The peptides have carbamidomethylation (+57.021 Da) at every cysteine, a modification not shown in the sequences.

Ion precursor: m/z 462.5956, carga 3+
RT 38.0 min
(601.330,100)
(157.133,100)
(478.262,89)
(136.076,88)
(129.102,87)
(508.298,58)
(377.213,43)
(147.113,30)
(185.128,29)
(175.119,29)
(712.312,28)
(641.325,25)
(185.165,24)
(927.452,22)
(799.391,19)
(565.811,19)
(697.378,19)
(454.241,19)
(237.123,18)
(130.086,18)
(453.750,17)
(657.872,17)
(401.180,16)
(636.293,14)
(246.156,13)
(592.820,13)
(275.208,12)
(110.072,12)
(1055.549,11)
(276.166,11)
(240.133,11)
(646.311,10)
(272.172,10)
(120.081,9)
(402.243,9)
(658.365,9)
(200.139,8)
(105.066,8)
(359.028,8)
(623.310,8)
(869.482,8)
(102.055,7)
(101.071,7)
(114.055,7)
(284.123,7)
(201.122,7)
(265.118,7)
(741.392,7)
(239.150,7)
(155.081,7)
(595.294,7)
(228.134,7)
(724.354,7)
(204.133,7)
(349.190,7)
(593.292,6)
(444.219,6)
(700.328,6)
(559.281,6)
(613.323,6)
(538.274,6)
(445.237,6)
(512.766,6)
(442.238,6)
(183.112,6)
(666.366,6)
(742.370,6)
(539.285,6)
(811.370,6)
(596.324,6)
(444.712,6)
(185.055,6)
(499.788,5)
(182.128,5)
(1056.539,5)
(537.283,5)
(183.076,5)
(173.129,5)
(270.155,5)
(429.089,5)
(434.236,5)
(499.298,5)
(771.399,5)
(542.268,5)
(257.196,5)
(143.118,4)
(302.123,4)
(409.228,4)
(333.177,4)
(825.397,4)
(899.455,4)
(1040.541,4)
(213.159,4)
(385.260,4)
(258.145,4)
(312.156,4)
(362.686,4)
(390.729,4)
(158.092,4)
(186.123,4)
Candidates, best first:
* ALADEREVVQKK, 99%
Monoisotopic mass: 1384.7674 Da
Precursor mass error: -1.8 ppm
Matched intensity: 37%
Cleavages seen: 6 of 11
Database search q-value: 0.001
From protein: Spectrin beta chain, erythrocytic (Sptb, P15508)
Neutral mass: 1384.765 Da
Residues the ladder does not order: E5-Q10
Fragment annotation: 147.113 (y1); 275.208 (y2); 508.298 (y8(2+)); 565.811 (y9(2+)); 601.330 (y10(2+)); 657.872 (y11(2+)); 185.128 (b2); 129.102 (y1-H2O); 130.086 (y1-NH3); 257.196 (y2-H2O); 499.298 (y8-H2O(2+)); 499.788 (y8-NH3(2+)); 592.820 (y10-NH3(2+)); 157.133 (a2); 401.180 (internal-DER); 101.071 (imm. Q); 102.055 (imm. E)

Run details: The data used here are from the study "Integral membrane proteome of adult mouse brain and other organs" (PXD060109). Species: Mus musculus. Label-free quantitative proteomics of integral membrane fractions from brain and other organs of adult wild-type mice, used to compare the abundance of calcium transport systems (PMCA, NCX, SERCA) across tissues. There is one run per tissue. For digestion, trypsin was used.